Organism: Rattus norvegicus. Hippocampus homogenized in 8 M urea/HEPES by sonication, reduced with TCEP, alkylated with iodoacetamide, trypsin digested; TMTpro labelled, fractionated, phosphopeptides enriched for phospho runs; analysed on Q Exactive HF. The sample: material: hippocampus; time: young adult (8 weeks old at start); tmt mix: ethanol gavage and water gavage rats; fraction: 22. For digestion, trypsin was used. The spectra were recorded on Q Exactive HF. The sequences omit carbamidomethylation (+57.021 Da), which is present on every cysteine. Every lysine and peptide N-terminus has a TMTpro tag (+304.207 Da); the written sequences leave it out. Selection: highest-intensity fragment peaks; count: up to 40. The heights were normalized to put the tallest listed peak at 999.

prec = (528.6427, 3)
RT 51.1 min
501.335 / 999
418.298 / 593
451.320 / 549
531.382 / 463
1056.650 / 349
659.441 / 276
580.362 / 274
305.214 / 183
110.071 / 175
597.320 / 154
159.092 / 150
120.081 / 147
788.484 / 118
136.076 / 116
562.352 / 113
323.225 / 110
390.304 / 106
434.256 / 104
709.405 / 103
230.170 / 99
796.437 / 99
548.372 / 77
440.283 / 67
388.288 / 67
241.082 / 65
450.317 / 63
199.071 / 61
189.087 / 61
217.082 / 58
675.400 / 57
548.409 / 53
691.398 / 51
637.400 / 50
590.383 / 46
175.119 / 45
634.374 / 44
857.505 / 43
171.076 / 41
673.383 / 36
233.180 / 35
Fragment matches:
b1: 418.298
y1: 451.320
b2: 531.382
b3: 659.441
y2: 580.362
intact tag: 305.214
b4: 788.484
y2-H2O: 562.352
a1: 390.304
y3: 709.405
y4: 796.437
int ES-H2O: 199.071
int ES-CO: 189.087
int ES: 217.082
y3-H2O: 691.398
b5-H2O: 857.505
Matches:
* ILQESEEK (99%)
Modified residues: only the fixed ones
Formula: C57[13C]14H120N12[15N]4O23
Precursor error: -0.0 ppm
Intensity explained: 50%
Cleavages seen: 7 of 7
Protein match: Protein PIGBOS1 (Pigbos1, C0HLN0)
Observed mass: 1582.906 Da